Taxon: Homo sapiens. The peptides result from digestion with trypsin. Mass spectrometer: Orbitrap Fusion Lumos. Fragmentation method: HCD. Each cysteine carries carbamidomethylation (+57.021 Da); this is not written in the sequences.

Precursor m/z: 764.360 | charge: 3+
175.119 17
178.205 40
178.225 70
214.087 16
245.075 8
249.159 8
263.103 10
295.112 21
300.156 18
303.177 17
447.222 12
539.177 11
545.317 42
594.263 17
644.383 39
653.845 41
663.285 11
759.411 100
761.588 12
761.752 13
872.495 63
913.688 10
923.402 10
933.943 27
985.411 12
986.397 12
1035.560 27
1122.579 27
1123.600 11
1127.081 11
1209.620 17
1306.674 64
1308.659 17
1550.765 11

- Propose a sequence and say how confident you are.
  * ADIFM[Oxidation]FDEPSSYLDVK[GG]QR (prob. 99%)

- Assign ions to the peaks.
  175.119 is y1, 245.075 is int DE, 263.103 is int FD, 295.112 is int FM[Oxidation], 300.156 is b3, 303.177 is y2, 447.222 is b4, 539.177 is int M[Oxidation]FDE, 545.317 is y3, 594.263 is b5, 644.383 is y4, 653.845 is y10²⁺, 759.411 is y5, 872.495 is y6, 985.411 is b8, 1035.560 is y7, 1122.579 is y8, 1209.620 is y9, 1306.674 is y10, 1550.765 is y12

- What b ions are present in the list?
  b3, b4, b5 and b8.

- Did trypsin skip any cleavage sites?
  No missed cleavages.

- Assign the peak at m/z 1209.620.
  What appears at m/z 1209.620 is y9, namely the last 9 residues (SSYLDVKQR), charge 1+.

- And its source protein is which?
  ATP-binding cassette sub-family E member 1 (ABCE1, P61221), residues 235 to 252.